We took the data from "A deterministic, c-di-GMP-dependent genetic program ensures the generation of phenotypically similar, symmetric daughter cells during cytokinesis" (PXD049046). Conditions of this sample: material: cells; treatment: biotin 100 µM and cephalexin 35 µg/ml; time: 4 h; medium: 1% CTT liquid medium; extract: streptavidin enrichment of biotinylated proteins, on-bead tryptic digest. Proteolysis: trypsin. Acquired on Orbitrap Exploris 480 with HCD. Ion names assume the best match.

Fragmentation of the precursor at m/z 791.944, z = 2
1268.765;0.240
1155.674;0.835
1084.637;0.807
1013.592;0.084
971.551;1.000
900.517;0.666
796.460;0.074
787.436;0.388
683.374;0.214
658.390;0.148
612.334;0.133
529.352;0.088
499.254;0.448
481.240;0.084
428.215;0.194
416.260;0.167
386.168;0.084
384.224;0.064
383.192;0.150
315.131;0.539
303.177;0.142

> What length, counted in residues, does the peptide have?
A total of 15 residues.

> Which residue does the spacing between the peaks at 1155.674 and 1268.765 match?
Gap: 113.091 | Match: leucine or isoleucine (L/I) | Residue mass: 113.084

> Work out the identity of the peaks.
303.177: y2
315.131: b4
416.260: y3
428.215: b5
481.240: b6-H2O
499.254: b6
529.352: y4
612.334: b7
658.390: y5
683.374: b8
787.436: y6
796.460: b9
900.517: y7
971.551: y8
1084.637: y9
1155.674: y10
1268.765: y11

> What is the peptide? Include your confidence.
1) DGAALALALEELLQR | high, 99%

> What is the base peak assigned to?
m/z 971.551 is assigned as y8, that is, the last 8 residues (ALEELLQR), charge 1+.

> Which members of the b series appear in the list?
b4, b5, b6, b7, b8 and b9.

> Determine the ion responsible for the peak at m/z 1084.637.
m/z 1084.637 corresponds to y9, i.e. the last 9 residues (LALEELLQR), charge 1+.

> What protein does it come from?
Protein kinase (BHS09_10150, A0AAE6FXY4), residues 258 to 272.